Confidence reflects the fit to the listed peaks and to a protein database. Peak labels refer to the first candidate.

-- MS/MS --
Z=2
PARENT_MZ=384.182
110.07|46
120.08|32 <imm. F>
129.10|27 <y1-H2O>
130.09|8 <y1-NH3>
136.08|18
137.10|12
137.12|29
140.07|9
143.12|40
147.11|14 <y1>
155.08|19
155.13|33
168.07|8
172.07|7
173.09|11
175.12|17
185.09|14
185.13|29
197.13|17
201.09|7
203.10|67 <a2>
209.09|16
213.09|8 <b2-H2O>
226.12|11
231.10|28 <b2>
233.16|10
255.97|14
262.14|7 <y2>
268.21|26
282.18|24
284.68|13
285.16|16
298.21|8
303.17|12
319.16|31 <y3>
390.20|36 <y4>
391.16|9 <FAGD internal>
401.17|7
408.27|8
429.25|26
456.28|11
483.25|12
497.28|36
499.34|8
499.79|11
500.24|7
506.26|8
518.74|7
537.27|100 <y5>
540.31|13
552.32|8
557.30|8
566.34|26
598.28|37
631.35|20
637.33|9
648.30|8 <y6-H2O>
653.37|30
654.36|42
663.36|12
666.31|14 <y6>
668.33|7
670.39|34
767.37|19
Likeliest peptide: TEFAGDK - 0.99
Elemental formula: C33H50N8O13
Calculated monoisotopic mass: 766.3497 Da
Share of listed intensity explained: 31%
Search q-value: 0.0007
Species: Homo sapiens

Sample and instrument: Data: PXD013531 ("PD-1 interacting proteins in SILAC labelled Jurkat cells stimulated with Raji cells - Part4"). Organism of origin: Homo sapiens. Sample details: strain: Jurkat T cells with heavy-labelled Raji B cells; material: PD-1-OST affinity-purified complexes from cell lysate; extract: Strep-Tactin affinity purification. Protein cleavage by trypsin. Instrument used: Orbitrap Fusion Lumos. Fragment m/z values are singly charged equivalents where a charge could be assigned, and as recorded otherwise.